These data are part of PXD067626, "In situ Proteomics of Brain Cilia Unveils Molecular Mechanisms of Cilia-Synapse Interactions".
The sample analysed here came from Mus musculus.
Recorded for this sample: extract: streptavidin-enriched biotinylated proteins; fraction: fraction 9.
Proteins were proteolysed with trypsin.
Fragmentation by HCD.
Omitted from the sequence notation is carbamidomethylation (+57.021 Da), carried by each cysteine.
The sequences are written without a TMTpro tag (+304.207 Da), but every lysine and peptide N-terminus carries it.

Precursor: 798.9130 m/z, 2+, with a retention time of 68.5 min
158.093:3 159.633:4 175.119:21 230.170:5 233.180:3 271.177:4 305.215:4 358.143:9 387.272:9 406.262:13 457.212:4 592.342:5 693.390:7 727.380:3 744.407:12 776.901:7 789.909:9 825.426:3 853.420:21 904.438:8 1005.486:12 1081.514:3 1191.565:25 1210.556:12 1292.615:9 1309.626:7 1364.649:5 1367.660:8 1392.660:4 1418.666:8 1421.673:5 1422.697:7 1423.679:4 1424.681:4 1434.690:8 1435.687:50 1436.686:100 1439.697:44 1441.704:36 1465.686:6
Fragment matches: y1-NH3 158.093, y1 175.119, y2-NH3 271.177, cleaved tag 305.215, int. PME 358.143, y3 387.272, b1 406.262, int. PMEV 457.212, b2 592.342, b3 693.390, y6-NH3 727.380, y6 744.407, precursor-H2O++ 789.909, a4 825.426, b4 853.420, y7 904.438, y8 1005.486, b6 1081.514, y9 1191.565, b7 1210.556, b8 1309.626, b9 1422.697
First choice: TWTCPMEVLR 0.99
Calculated mass: 1595.8125 Da; Mass error: -0.6 ppm; Explained intensity: 39%; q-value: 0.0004; Termini: one end was not made by the enzyme; Order not fixed by the main ion series: P5-M6